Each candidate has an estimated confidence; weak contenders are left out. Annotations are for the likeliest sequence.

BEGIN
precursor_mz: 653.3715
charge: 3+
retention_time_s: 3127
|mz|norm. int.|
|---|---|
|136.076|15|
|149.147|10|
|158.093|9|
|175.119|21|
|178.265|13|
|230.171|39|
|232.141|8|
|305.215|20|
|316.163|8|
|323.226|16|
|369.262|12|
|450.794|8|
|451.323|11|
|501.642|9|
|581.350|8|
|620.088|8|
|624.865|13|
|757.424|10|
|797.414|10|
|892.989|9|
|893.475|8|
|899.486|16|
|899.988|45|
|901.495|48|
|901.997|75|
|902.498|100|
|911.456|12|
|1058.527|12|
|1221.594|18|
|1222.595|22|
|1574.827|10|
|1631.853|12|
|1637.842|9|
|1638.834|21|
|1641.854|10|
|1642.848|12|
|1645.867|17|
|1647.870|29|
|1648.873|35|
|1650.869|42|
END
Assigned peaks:
175.119 y1 +R
232.141 y2 +G
797.414 y7
911.456 y8 +N
1058.527 y9 +F
1221.594 y10 +Y
369.262 b1(2+) +(+304.21)-K(+304.21)
450.794 b2(2+) +Y
581.350 b4(2+) +FN
624.865 b5(2+) +S
158.093 y1-17
316.163 y3-17
136.076 immonium Y
305.215 tag ion
1222.595 y10 isotope
Candidate peptides:
* (+304.21)-K(+304.21)YFNSYTLTGR (prob. 99%)
PTMs: a TMTpro tag on the N-terminus and a TMTpro tag on K1
Elemental formula: C78[13C]14H142N18[15N]4O24
Theoretical neutral mass: 1957.0918 Da
Bonds covered: 7 of 10
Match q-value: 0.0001
Protein match: ATP synthase F(0) complex subunit k, mitochondrial (Atp5mk, Q78IK2)
Residues: 17-27
Species: Mus musculus
Measured neutral mass: 1957.093 Da
Residues the ladder does not order: Y6-T9

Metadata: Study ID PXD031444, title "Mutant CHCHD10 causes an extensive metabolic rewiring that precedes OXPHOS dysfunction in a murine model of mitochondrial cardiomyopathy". Source species: Mus musculus. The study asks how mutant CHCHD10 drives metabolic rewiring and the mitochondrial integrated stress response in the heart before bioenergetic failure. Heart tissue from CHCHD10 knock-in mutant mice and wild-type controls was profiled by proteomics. The sample: material: heart. The protein sample was treated with trypsin for digestion. The mass spectrometer used was Orbitrap Fusion Lumos, with HCD as the fragmentation method.